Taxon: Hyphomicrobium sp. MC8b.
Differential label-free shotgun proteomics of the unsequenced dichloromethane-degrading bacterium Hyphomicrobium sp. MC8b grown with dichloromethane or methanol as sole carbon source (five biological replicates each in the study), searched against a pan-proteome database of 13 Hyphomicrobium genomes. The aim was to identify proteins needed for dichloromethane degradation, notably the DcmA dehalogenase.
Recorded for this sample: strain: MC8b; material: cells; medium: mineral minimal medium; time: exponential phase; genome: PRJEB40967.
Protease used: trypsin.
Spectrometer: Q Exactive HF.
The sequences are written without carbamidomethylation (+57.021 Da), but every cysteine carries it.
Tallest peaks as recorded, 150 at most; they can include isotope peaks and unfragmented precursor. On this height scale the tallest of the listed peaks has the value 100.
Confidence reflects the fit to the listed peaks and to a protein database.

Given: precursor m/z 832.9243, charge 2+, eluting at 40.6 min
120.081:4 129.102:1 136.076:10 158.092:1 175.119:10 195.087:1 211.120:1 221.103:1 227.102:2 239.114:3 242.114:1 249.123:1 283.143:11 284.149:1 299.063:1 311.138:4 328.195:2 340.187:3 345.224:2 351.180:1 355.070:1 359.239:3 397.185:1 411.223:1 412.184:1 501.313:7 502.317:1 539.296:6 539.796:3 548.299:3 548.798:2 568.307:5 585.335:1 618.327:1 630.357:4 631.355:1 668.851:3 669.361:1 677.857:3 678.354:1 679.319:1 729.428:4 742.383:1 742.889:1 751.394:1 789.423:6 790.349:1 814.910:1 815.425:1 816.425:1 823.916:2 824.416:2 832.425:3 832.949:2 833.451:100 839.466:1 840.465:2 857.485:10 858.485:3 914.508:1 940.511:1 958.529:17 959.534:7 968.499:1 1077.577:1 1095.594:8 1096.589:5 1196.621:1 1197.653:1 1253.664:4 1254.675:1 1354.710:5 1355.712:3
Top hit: YFTGTHTQVEGVGLR
Certainty: very strong
Not ruled out: nothing close
Modified residues: none
Molecular formula: C74H113N21O23
Precursor error: +1.3 ppm
Intensity explained: 55%
Backbone bonds with an ion: 12 of 14
Measured neutral mass: 1663.834 Da
Stretches of unproven order: G11-V12, G13-L14
Peaks accounted for: 120.081 (Imm-F), 136.076 (Imm-Y), 158.092 (y1-NH3), 175.119 (y1), 211.120 (int TH-CO), 221.103 (int TH-H2O), 239.114 (int TH), 249.123 (int FT), 283.143 (a2), 284.149 (a2 13C), 311.138 (b2), 328.195 (y3-NH3), 345.224 (y3), 397.185 (int TGTH), 412.184 (b3), 501.313 (y5), 502.317 (y5 13C), 539.296 (y10-H2O 2+), 539.796 (y10-H2O 2+ 13C), 548.299 (y10 2+), 548.798 (y10 2+ 13C), 618.327 (y12-H2O 2+), 630.357 (y6), 631.355 (y6 13C), 668.851 (y13-H2O 2+), 677.857 (y13 2+), 678.354 (y13 2+ 13C), 729.428 (y7), 742.383 (y14-H2O 2+), 742.889 (y14-H2O 2+ 13C), 751.394 (y14 2+), 790.349 (b7-H2O), 823.916 (prec-H2O 2+), 824.416 (prec-H2O 2+ 13C), 839.466 (y8-H2O), 840.465 (y8-NH3), 857.485 (y8), 858.485 (y8 13C), 940.511 (y9-H2O), 958.529 (y9), 959.534 (y9 13C), 1077.577 (y10-H2O), 1095.594 (y10), 1096.589 (y10 13C), 1196.621 (y11), 1253.664 (y12), 1254.675 (y12 13C), 1354.710 (y13), 1355.712 (y13 13C)